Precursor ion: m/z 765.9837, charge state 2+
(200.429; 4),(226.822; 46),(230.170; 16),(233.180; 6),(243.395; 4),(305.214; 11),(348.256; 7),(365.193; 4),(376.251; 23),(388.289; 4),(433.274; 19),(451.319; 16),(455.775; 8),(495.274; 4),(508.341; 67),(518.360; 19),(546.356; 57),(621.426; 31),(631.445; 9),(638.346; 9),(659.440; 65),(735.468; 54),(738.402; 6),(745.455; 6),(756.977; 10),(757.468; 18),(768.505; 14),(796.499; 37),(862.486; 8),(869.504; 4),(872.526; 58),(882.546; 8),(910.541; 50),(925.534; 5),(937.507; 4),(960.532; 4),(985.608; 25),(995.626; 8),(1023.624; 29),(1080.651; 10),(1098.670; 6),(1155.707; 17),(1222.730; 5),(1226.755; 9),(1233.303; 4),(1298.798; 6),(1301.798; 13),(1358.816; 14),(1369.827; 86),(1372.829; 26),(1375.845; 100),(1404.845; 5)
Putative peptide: [+304.2071]-AGLLHNIGK[+304.2071] (prob. 99%)
Molecular formula: C57[13C]14H121N15[15N]4O17
Calculated mass: 1529.9539 Da
Explained intensity: 63%
Bond coverage: 8 of 8
Protein match: Ribonuclease Y 1 (rny1, Q6MNQ3)
Residues: 365-373
Taxon: Bdellovibrio bacteriovorus
Neutral mass: 1529.953 Da
Labelled peaks:
| m/z | ion |
|---|---|
| 305.21 | cleaved tag |
| 348.26 | a_1 |
| 365.19 | internal-LHN |
| 376.25 | b_1 |
| 433.27 | b_2 |
| 451.32 | y_1 |
| 455.78 | b_6^2 |
| 508.34 | y_2 |
| 518.36 | a_3 |
| 546.36 | b_3 |
| 621.43 | y_3 |
| 631.45 | a_4 |
| 659.44 | b_4 |
| 735.47 | y_4 |
| 756.98 | p-H2O^2 |
| 757.47 | p-NH3^2 |
| 768.51 | a_5 |
| 796.50 | b_5 |
| 872.53 | y_5 |
| 882.55 | a_6 |
| 910.54 | b_6 |
| 985.61 | y_6 |
| 995.63 | a_7 |
| 1023.62 | b_7 |
| 1080.65 | b_8 |
| 1155.71 | y_8 |

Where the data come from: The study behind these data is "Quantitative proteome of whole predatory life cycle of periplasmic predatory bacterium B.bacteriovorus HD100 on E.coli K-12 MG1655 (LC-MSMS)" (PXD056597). Biological source: Bdellovibrio bacteriovorus HD100. The sample: strain: HD100 and K-12 MG1655; material: cell pellet; genotype: wild type; medium: Ca/HEPES buffer. Digestion: trypsin. The data come from Orbitrap Fusion Lumos.